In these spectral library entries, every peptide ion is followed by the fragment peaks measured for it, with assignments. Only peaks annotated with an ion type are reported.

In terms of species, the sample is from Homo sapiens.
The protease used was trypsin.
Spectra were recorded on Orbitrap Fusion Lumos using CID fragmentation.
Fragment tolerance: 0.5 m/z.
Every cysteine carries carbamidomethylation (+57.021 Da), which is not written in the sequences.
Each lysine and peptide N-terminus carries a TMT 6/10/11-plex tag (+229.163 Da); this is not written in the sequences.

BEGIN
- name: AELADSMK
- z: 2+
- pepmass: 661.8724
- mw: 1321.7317
Product m/z, intensity, Ion
273.18, 4, a1
301.22, 5, b1
376.31, 21, y1
402.37, 6, a2
430.28, 22, b2
507.36, 6, y2
543.41, 14, b3
594.42, 70, y3
595.27, 6, y3 isotope
614.39, 10, b4
653.01, 100, precursor-H2O++
709.46, 15, y4
729.46, 69, b5
780.49, 17, y5
816.56, 8, b6
893.54, 21, y6
929.52, 4, b7-H2O
947.55, 11, b7
1022.54, 10, y7
END
Probability: 99%